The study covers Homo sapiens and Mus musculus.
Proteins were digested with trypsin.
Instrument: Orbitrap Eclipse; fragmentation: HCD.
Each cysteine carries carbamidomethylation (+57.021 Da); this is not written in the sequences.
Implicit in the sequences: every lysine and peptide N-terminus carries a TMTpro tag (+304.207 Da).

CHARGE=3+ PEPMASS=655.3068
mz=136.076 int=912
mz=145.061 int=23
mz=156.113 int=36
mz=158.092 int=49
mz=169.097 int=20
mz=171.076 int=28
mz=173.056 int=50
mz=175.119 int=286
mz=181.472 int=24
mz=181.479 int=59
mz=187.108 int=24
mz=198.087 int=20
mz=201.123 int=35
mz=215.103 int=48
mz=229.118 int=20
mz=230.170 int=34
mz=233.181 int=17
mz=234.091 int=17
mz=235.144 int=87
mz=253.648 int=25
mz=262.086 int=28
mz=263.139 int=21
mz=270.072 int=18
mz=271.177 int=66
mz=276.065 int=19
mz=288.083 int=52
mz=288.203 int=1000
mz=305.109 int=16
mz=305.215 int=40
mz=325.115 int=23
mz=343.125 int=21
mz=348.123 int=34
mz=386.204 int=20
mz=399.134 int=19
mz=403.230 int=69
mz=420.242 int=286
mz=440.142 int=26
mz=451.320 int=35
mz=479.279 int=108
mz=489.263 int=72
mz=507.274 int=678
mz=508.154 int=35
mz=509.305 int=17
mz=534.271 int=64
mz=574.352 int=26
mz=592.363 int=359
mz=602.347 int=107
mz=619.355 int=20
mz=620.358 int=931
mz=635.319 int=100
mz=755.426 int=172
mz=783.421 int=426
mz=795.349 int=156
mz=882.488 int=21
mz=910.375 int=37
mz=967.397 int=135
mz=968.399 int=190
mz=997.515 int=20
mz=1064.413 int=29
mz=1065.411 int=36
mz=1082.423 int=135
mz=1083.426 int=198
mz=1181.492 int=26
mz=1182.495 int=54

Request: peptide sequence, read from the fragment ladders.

The precursor ion at m/z 655.3068 carries charge 3+, so its neutral mass is 1962.899 Da.

y ions, from the C-terminus, starting at water plus a proton (19.018):
y1 175.119: +156.101 = R
y2 288.203: +113.084 = L/I
y3 403.230: +115.027 = D
y4 534.271: +131.041 = M
y5 635.319: +101.048 = T
y6 795.349: +160.030 = C(+57.02)
y7 910.375: +115.026 = D
y8 967.397: +57.022 = G
y9 1082.423: +115.026 = D
y10 1181.492: +99.069 = V
From the end of the y ladder to the whole peptide (MH+): 782.41 = a gap, not read here

b series | from N-terminus | start H+ (1.007):
b1 420.242: +419.235 = D with the terminal +304.21
b2 507.274: +87.032 = S
b3 620.358: +113.084 = L/I
b4 783.421: +163.063 = Y
b5 882.488: +99.067 = V
b6 997.515: +115.027 = D

Peptide match DSLYVDGDCTMDIR; calc. mass 1962.899 Da. The ladders do not distinguish L from I.

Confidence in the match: 0.99
Fragment annotation: 175.119 is y1+, 288.203 is y2+, 403.230 is y3+, 534.271 is y4+, 635.319 is y5+, 795.349 is y6+, 910.375 is y7+, 967.397 is y8+, 1082.423 is y9+, 1181.492 is y10+, 420.242 is b1+, 507.274 is b2+, 620.358 is b3+, 783.421 is b4+, 882.488 is b5+, 997.515 is b6+, 158.092 is y1-NH3+, 271.177 is y2-NH3+, 386.204 is y3-NH3+, 1064.413 is y9-H2O+, 489.263 is b2-H2O+, 602.347 is b3-H2O+, 479.279 is a2+, 592.363 is a3+, 755.426 is a4+, 145.061 is int(DG-CO), 173.056 is int(DG), 187.108 is int(VD-CO), 201.123 is int(SL), 215.103 is int(VD), 229.118 is int(DI), 234.091 is int(CT-CO), 235.144 is int(YV-CO), 262.086 is int(CT), 263.139 is int(YV), 276.065 is int(DC), 288.083 is int(DGD), 348.123 is int(TMD), 508.154 is int(DCTM), 136.076 is imm. Y, 305.215 is tag ion, 1065.411 is y9-H2O+ 13C